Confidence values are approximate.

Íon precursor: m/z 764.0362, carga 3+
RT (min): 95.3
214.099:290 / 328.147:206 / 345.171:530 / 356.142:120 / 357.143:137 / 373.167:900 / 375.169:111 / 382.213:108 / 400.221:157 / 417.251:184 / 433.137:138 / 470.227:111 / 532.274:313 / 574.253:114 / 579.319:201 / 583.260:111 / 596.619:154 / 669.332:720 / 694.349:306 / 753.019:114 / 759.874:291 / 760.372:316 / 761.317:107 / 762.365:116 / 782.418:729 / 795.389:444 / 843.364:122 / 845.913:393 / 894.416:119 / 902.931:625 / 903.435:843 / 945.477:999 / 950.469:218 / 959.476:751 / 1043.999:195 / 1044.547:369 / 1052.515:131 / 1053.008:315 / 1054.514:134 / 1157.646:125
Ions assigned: 417.251 (y3) | 532.274 (y4) | 669.332 (y5) | 782.418 (y6) | 945.477 (y7) | 1044.547 (y8) | 1157.646 (y9) | 579.319 (y9(2+)) | 694.349 (y11(2+)) | 759.874 (y12(2+)) | 795.389 (y13(2+)) | 845.913 (y14(2+)) | 902.931 (y15(2+)) | 959.476 (y16(2+)) | 1052.515 (y17(2+)) | 373.167 (b2) | 400.221 (y3-17) | 894.416 (y15-17(2+)) | 950.469 (y16-18(2+)) | 1043.999 (y17-17(2+)) | 583.260 (b4-17) | 345.171 (a2) | 433.137 (AMDD internal) | 760.372 (y12(2+) iso1) | 903.435 (y15(2+) iso1) | 1053.008 (y17(2+) iso1)
Proposed sequence: WWINTAMDDLVYLHDELR
Probability correct: 99%
Modified residues: none
Molecular formula: C105H152N26O30S
Monoisotopic mass: 2289.0888 Da
Precursor mass error: -0.9 ppm
Bond coverage: 14 of 17
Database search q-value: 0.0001

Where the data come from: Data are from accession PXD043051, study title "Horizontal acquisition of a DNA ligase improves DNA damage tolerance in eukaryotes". The sample was sourced from Adineta vaga. The sample: material: whole animal soluble protein extract. Cleavage enzyme: trypsin. Acquisition instrument: timsTOF Pro.